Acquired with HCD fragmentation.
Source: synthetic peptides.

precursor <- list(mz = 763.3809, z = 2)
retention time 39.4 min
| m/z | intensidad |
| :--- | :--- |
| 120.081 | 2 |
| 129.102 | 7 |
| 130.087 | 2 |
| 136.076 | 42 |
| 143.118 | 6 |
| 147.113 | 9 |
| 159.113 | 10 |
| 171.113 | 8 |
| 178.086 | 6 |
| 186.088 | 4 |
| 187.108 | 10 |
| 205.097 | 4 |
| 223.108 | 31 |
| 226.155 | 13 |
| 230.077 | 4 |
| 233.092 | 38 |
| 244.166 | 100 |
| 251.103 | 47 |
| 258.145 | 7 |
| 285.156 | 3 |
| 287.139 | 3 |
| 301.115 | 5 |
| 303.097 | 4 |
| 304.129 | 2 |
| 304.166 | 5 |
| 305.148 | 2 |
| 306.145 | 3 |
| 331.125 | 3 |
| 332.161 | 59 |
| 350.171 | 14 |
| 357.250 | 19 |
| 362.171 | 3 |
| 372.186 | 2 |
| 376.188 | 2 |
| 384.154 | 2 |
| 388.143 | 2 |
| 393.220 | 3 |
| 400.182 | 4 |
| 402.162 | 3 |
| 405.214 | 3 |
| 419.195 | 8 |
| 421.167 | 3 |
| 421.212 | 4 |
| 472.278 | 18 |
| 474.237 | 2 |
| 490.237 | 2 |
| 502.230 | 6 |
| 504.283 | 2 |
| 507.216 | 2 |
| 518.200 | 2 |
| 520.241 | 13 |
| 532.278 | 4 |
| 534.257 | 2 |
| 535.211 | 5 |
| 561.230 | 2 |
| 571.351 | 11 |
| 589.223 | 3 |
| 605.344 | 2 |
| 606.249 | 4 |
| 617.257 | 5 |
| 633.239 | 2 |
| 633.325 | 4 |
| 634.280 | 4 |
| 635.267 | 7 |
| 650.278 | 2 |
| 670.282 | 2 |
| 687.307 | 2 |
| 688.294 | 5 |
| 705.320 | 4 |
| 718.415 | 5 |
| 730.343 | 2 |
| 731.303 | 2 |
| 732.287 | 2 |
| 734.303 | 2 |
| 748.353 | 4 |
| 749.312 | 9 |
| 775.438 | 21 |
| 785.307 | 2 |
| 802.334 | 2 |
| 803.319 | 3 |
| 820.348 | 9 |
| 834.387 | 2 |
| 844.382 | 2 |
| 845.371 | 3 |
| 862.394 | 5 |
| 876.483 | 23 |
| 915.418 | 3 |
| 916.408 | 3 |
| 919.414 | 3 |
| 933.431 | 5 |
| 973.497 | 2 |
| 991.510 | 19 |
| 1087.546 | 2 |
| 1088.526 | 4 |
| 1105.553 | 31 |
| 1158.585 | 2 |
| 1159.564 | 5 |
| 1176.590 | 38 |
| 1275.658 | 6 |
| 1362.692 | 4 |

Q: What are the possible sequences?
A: YSVANDTGFVDIPK
Confidence in the match: 99%

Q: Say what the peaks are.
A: immonium F = 120.081, y1-18 = 129.102, y1-17 = 130.087, immonium Y = 136.076, internal-VA-28 = 143.118, y1 = 147.113, internal-SV-28 = 159.113, internal-VA = 171.113, internal-AN = 186.088, internal-SV = 187.108, internal-GF = 205.097, a2 = 223.108, y2-18 = 226.155, internal-ND = 230.077, b2-18 = 233.092, y2 = 244.166, b2 = 251.103, internal-SVA = 258.145, internal-VAN = 285.156, internal-AND = 301.115, internal-GFV = 304.166, internal-TGF = 306.145, internal-NDT = 331.125, b3-18 = 332.161, b3 = 350.171, y3 = 357.250, internal-FVD = 362.171, internal-SVAN = 372.186, internal-VAND = 400.182, internal-ANDT = 402.162, internal-TGFV = 405.214, internal-GFVD = 419.195, b4 = 421.212, y4 = 472.278, y5 = 571.351, b6 = 650.278, y6 = 718.415, b7-17 = 734.303, y7 = 775.438, y8 = 876.483, y9-18 = 973.497, y9 = 991.510, y10-18 = 1087.546, y10-17 = 1088.526, y10 = 1105.553, y11-18 = 1158.585, y11-17 = 1159.564, y11 = 1176.590, y12 = 1275.658, y13 = 1362.692

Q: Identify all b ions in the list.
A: b2, b3, b4 and b6.

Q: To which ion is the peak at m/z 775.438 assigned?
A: Ion: y7. m/z: 775.438. Corresponds to the last 7 residues (GFVDIPK), charge 1+.